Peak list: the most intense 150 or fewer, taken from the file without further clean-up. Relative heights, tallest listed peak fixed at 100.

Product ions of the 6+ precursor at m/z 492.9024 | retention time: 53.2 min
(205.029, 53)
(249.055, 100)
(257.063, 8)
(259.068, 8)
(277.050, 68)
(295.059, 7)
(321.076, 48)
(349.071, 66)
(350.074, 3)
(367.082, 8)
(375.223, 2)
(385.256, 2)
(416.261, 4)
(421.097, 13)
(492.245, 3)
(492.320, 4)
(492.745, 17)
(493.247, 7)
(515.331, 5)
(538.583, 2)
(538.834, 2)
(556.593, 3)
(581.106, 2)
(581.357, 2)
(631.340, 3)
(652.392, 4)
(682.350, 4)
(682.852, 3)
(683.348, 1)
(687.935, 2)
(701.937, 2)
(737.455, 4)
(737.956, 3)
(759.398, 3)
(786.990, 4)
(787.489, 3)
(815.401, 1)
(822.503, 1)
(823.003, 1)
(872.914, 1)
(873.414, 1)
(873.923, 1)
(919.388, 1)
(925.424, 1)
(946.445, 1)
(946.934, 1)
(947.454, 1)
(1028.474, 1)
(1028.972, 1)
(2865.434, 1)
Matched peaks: y3 385.256; y10(2+) 682.350; y12(2+) 815.401; y13(2+) 872.914; y14(2+) 946.445; y10(2+)+i 682.852; y10(2+)+2i 683.348; y13(2+)+i 873.414; y13(2+)+2i 873.923
Peptide call: QIYYSDKYFDEHYEYRHVMLPR [low, 60%]

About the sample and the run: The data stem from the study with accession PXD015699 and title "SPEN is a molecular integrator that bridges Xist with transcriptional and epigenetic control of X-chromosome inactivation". Species of origin: Mus musculus. Sample conditions: material: nuclear extract; extract: GFP-trap immunoprecipitate. Cleavage enzyme: trypsin. Note that the data were acquired on Q Exactive HF-X with HCD fragmentation.